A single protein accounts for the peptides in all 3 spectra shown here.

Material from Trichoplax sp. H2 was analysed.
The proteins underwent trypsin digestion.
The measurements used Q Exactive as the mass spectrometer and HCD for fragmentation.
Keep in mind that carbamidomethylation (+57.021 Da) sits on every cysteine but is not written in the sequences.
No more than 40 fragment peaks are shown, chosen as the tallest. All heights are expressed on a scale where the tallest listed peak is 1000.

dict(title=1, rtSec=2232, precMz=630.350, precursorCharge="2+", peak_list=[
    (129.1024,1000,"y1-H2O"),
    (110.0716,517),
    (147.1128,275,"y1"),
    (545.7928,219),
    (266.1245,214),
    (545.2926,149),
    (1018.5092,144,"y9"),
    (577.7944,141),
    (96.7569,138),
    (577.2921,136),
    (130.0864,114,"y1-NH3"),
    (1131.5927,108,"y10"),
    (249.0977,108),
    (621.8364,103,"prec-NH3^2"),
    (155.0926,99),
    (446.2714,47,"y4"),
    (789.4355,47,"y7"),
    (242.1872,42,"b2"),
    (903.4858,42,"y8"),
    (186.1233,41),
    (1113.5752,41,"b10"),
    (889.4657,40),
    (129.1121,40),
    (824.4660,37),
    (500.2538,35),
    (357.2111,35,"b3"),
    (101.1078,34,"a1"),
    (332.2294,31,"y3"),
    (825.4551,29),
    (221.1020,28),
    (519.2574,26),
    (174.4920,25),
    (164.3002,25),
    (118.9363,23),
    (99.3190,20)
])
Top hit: KLDNTEINGKK, firm

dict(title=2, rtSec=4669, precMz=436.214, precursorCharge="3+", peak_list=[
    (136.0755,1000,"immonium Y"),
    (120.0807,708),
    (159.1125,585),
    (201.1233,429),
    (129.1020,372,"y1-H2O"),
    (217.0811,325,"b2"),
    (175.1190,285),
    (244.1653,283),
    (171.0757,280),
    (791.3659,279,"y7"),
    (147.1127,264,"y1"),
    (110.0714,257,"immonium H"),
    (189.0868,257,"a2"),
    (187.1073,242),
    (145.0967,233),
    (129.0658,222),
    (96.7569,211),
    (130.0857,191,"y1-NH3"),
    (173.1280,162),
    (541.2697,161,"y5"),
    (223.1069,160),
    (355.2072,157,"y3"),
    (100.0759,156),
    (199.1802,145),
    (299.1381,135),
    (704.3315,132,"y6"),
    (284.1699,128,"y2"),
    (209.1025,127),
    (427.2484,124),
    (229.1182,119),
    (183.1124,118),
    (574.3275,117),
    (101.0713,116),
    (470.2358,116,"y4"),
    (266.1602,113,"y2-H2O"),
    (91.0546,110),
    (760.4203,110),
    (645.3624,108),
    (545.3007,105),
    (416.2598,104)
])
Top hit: TDISVSYADAHK, firm

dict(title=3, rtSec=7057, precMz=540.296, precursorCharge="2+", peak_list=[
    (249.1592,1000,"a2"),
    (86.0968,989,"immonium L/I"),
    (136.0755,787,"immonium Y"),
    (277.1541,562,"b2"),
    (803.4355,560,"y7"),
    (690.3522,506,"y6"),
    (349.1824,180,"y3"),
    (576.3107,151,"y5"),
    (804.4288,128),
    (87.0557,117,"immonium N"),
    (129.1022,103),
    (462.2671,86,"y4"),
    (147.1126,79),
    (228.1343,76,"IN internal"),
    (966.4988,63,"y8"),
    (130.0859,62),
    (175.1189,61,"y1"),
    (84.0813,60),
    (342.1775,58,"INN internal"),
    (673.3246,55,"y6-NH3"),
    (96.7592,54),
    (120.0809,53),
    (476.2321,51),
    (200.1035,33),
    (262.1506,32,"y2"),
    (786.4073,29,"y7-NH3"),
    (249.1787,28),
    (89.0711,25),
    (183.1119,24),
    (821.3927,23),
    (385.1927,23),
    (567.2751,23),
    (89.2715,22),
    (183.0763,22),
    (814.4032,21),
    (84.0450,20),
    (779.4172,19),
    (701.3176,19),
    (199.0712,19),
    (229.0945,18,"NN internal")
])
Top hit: LYINNLSSR, firm

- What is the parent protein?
  RRM domain-containing protein (TRIADDRAFT_63986, B3S0L3, Trichoplax adhaerens).

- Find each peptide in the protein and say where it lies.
  LYINNLSSR (116-124), TDISVSYADAHK (138-149), KLDNTEINGKK (171-181).

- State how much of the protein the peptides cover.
  They cover 12% of the protein, 32 of its 263 residues.